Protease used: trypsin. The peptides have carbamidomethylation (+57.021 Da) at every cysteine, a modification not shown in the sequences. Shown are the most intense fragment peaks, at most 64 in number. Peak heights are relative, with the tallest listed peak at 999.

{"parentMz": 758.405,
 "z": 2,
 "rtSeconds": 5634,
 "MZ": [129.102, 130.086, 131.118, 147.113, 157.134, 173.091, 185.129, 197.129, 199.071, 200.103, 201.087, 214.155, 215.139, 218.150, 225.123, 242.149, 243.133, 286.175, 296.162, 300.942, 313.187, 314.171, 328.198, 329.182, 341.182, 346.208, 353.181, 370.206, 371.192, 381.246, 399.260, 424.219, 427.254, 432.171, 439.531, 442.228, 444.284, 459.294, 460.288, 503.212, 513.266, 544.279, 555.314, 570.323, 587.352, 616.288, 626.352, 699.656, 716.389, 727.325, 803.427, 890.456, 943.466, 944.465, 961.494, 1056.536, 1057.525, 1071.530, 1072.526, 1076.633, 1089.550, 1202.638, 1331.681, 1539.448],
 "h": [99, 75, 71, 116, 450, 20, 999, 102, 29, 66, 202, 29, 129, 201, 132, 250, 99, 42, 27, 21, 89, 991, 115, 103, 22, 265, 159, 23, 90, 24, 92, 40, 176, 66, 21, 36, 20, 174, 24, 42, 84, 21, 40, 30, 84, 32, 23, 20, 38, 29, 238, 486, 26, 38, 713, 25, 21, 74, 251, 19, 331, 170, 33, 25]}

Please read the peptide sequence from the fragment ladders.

Precursor neutral mass is 1514.795 Da (m/z 758.405, charge state 2+).

In the y series, reading runs from the C-terminus and begins at water plus a proton (19.018):
y1 147.113: +128.095 = K
y2 218.150: +71.037 = A
y3 346.208: +128.058 = Q
y4 459.294: +113.086 = L/I
y5 587.352: +128.058 = Q
y6 716.389: +129.037 = E
y7 803.427: +87.038 = S
y8 890.456: +87.029 = S
y9 961.494: +71.038 = A
y10 1089.550: +128.056 = Q
y11 1202.638: +113.088 = L/I
y12 1331.681: +129.043 = E
Difference between MH+ and the last y ion: 184.12 = a mass that would fit A + L/I

For the b series, read from the N-terminus and start from a proton (1.007):
b2 185.129: +184.122 = a mass that would fit A + L/I
b3 314.171: +129.042 = E
b4 427.254: +113.083 = L/I
b5 555.314: +128.060 = Q
b6 626.352: +71.038 = A
b(n) 1057.525: +431.173 = a gap of unknown composition

These steps get as far as [184.122]ELQASSEQLQAK, leaving the gaps open. L = Leu or Ile.

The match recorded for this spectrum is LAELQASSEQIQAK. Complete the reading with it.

The gap of 184.122 is LA, calculated 184.121.
The peptide's calculated mass is 1514.794 Da.

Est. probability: 99%
Ions assigned:
147.11 y1
218.15 y2
346.21 y3
459.29 y4
587.35 y5
716.39 y6
803.43 y7
890.46 y8
961.49 y9
1089.55 y10
1202.64 y11
1331.68 y12
185.13 b2
314.17 b3
427.25 b4
555.31 b5
626.35 b6
1057.53 b10
129.10 y1-H2O
130.09 y1-NH3
328.20 y3-H2O
329.18 y3-NH3
570.32 y5-NH3
944.47 y9-NH3
1072.53 y10-NH3
296.16 b3-H2O
157.13 a2
286.18 a3
399.26 a4
173.09 internal-AE-CO
200.10 internal-QA
201.09 internal-AE
214.16 internal-LQ-CO
215.14 internal-EL-CO
225.12 internal-EL-H2O
242.15 internal-LQ
243.13 internal-EL
313.19 internal-LQA
353.18 internal-ELQ-H2O
370.21 internal-QIQ
371.19 internal-ELQ
432.17 internal-SSEQ
442.23 internal-AELQ